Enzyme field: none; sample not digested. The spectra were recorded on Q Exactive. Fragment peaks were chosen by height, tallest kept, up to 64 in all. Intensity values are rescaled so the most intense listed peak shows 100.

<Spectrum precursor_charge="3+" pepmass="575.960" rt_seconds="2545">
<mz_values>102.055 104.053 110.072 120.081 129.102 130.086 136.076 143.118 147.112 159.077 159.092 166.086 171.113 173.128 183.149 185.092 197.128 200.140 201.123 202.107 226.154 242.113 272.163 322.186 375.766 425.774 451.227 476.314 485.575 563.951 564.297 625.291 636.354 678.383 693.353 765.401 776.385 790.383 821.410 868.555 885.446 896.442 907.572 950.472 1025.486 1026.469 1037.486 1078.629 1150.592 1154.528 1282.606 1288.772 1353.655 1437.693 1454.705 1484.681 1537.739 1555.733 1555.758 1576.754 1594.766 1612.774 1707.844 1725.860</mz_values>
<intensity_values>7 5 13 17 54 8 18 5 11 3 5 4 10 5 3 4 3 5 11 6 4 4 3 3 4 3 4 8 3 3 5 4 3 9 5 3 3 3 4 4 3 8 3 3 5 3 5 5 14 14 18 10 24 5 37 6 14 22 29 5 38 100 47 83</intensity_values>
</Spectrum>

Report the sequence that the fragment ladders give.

Precursor record: m/z 575.960 | charge 3+ | neutral mass 1724.858 Da.

y ladder, read from the C-terminal end, beginning with water plus a proton (19.018):
y1 147.112: +128.094 = K
y 636.354: +489.242 = a gap (residues unknown)
y 765.401: +129.047 = E
y 896.442: +131.041 = M
y 1025.486: +129.044 = E
y 1154.528: +129.042 = E
y 1353.655: +199.127 = a gap that may be A + K (this step gives no order)
y 1454.705: +101.050 = T
y 1555.758: +101.053 = T
y 1612.774: +57.016 = G
Step from the last y ion to MH+: 113.09 = L/I

b-ion series, N-terminus onward, starting at 1.007 (a proton):
b2 171.113: +170.106 = a gap that may be A + V, or G + L/I (this step gives no order)
b3 272.163: +101.050 = T

Result: LGTT<199.127>EEME<489.242>K, incomplete where a mass is shown. Any L could be I.

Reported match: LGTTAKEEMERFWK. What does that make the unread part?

AK accounts for the 199.127 gap (calc. 199.132).
RFW accounts for the 489.242 gap (calc. 489.249).
The peptide's calculated mass is 1724.856 Da.

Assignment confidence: very strong
Fragment ions: 102.055 = Imm-E; 104.053 = Imm-M; 120.081 = Imm-F; 129.102 = y1-H2O+; 130.086 = y1-NH3+; 143.118 = a2+; 147.112 = y1+; 159.077 = GT internal; 159.092 = Imm-W; 171.113 = b2+; 200.140 = AK internal; 272.163 = b3+; 485.575 = y11+++; 636.354 = y4+; 765.401 = y5+; 790.383 = b13++; 896.442 = y6+; 1025.486 = y7+; 1154.528 = y8+; 1353.655 = y10+; 1437.693 = y11-NH3+; 1454.705 = y11+; 1537.739 = y12-H2O+; 1555.758 = y12+; 1594.766 = y13-H2O+; 1612.774 = y13+; 1725.860 = precursor+